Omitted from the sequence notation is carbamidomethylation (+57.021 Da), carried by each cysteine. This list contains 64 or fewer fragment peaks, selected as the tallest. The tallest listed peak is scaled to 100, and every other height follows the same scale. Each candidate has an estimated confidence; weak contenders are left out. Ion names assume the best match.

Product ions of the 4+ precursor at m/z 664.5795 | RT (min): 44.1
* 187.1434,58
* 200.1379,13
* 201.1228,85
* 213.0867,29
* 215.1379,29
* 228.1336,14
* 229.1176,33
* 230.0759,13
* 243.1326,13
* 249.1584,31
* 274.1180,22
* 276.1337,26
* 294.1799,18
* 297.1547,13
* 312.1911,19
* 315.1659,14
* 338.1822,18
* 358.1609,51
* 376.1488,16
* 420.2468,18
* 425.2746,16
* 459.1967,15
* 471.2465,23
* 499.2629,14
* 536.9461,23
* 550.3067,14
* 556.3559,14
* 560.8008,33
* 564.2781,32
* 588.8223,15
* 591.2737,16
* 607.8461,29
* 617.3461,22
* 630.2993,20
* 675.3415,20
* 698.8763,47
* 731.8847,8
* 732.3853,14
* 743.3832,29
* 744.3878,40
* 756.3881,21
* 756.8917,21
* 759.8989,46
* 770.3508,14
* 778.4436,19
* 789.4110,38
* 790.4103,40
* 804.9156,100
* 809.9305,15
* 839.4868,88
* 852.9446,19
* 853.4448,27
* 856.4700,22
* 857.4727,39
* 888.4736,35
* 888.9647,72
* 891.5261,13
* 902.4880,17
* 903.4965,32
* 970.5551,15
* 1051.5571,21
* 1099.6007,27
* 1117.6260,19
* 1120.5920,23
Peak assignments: y5+ = 556.3559 | y7+ = 839.4868 | y7++ = 420.2468 | y10+ = 1120.5920 | y10++ = 560.8008 | y11++ = 617.3461 | y12++ = 698.8763 | y13++ = 756.3881 | y14++ = 804.9156 | y14+++ = 536.9461 | b2+ = 276.1337 | b4-H2O+ = 459.1967 | internal NSI-H2O = 297.1547 | internal NSI = 315.1659 | internal PDY = 376.1488 | y13++ M+1 = 756.8917
Hits:
1. FQNSIVDNEPDYLGSHPWGVRPK, fairly high
Formula: C120H175N33O36 | Monoisotopic mass: 2654.2877 Da | Matched intensity: 28% | Order not fixed by the main ion series: F1-Q2, N3-E9, G14-H16, P17-W18, G19-K23

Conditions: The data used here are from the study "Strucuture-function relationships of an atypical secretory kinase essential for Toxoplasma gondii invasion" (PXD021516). This one is from Toxoplasma gondii GT1. Toxoplasma gondii tachyzoites with the rhoptry kinase RON13 knocked down were compared with parental parasites. RON4 was immunoprecipitated and analysed by mass spectrometry to study the RON complex. The study aims to show how RON13 affects phosphorylation and invasion. The protein sample was treated with trypsin for digestion. Tandem mass spectra were obtained on Q Exactive Plus.